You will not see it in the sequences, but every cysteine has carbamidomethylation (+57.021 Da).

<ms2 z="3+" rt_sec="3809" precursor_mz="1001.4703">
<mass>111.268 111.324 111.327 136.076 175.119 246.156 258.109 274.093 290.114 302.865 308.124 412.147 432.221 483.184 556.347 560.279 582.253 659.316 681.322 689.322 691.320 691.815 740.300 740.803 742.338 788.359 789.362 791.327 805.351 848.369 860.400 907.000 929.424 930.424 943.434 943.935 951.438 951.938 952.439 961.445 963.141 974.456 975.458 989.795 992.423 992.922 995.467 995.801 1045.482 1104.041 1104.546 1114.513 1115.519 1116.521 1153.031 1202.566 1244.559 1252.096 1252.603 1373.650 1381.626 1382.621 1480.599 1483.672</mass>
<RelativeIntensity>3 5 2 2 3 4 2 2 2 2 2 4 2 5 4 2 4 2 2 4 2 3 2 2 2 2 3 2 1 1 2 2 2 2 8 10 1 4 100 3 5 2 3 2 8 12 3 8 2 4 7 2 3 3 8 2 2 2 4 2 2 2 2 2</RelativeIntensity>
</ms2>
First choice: QENGAVVPLQAGDGEEGPAPEPHS[+79.9663]PPSKK (60%)
Precursor neutral mass: 3001.389 Da
Annotated peaks:
556.35: y5
860.40: y7
1153.03: y22++
1202.57: y23++
1252.10: y24++
258.11: b2
1104.04: y22-H3PO4++
412.15: b4-NH3
483.18: b5-NH3
582.25: b6-NH3
681.32: b7-NH3
995.47: precursor-H2O+++
995.80: precursor-NH3+++
1104.55: y22-H3PO4++ isotope
1252.60: y24++ isotope

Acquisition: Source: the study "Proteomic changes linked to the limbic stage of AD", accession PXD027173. Sample origin: Homo sapiens. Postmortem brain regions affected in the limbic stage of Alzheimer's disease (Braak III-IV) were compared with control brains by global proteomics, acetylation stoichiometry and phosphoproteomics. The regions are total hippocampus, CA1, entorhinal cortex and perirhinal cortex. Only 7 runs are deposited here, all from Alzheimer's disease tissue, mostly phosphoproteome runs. Cryostat sections lysed in SDS/DTT, alkylated, ethanol precipitated; lysines chemically acetylated with NAS-d3 for global/acetylome, or Fe(III)-IMAC phosphopeptide enrichment; tryptic digestion; nanoLC C18 on Q Exactive HF-X, top20 or top15 DDA. Recorded for this sample: material: brain tissue, entorhinal cortex; clinical group: Alzheimer's disease (Braak stage III-IV); extract: Fe(III)-IMAC phosphopeptide enrichment. Protein digestion was performed with trypsin. Fragmentation used: HCD.